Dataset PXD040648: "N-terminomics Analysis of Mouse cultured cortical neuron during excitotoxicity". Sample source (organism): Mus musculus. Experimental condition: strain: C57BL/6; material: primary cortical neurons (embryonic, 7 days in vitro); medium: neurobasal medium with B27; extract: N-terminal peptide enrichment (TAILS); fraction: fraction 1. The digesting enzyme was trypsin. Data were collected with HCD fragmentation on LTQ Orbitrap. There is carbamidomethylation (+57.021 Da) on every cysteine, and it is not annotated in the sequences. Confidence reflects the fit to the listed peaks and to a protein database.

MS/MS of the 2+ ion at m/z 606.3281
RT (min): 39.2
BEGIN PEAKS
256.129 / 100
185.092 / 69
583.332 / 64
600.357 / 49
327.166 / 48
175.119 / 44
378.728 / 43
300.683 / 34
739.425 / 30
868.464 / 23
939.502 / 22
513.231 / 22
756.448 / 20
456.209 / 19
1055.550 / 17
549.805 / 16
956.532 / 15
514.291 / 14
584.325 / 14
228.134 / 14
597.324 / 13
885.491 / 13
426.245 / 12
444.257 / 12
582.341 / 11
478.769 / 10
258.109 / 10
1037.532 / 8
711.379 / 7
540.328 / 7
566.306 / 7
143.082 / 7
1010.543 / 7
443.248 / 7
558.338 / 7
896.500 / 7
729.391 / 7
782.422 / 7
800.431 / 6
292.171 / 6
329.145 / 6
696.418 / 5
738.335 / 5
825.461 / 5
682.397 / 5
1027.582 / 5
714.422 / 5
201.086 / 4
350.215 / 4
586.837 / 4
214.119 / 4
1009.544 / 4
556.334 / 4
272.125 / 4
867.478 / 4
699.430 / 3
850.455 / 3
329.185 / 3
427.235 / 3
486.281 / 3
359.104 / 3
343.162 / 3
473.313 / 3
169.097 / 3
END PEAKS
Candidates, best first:
  (+42.01)-AAAAEGVPATRR (0.99)
Molecular formula: C50H86N18O17 | Matched intensity: 80% | Bonds covered: 8 of 11 | From protein: Biogenesis of lysosome-related organelles complex 1 subunit 2 (Bloc1s2, Q9CWG9) | Position in protein: 2-13 | Protein's organism: Mus musculus
Explained peaks:
ion	m/z
y1	175.119
y5	600.357
y6	699.430
y6++	350.215
y7	756.448
y7++	378.728
y8	885.491
y8++	443.248
y9	956.532
y9++	478.769
y10++	514.291
y11++	549.805
b2	185.092
b3	256.129
b4	327.166
b5	456.209
b6	513.231
b11	1037.532
y4-NH3	486.281
y5-H2O	582.341
y5-NH3	583.332
y6-NH3	682.397
y7-NH3	739.425
y8-H2O	867.478
y8-NH3	868.464
y9-NH3	939.502
y10-NH3	1010.543
a3	228.134
a11	1009.544
precursor-H2O++	597.324
AA internal	143.082
PA internal	169.097
AE internal	201.086
AAA internal	214.119
AEG internal	258.109
AAE internal	272.125
AAEG internal	329.145
AAAE internal	343.162
PATR internal	426.245